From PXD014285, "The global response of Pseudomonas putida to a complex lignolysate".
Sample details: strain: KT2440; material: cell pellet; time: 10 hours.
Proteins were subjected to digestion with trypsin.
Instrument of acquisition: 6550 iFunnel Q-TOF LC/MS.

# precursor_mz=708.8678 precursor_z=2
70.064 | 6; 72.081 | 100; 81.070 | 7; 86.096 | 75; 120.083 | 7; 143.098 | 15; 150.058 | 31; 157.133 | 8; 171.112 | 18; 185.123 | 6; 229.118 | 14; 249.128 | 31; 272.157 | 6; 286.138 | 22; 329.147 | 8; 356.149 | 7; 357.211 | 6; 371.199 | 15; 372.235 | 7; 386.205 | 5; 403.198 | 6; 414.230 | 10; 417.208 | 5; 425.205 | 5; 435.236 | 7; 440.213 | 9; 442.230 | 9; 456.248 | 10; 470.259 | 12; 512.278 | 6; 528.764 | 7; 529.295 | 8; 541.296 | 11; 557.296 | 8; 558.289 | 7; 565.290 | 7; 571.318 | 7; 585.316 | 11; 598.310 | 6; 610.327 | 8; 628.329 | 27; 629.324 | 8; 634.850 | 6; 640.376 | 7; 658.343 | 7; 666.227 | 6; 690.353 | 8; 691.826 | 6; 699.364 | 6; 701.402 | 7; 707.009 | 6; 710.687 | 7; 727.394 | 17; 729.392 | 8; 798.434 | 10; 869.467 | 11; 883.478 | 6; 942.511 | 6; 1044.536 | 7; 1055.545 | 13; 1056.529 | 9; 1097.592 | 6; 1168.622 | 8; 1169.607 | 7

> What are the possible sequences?
VADVATAVAAADLVM (0.99)

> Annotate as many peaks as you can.
72.08 = imm V, 86.10 = imm L/I, 150.06 = y1, 171.11 = b2, 229.12 = int DL, 249.13 = y2, 286.14 = b3, 329.15 = int AAAD, 456.25 = b5, 529.30 = a6, 557.30 = b6, 610.33 = b7-H2O, 628.33 = b7, 690.35 = y7, 727.39 = b8, 798.43 = b9, 869.47 = b10, 1055.55 = b12, 1168.62 = b13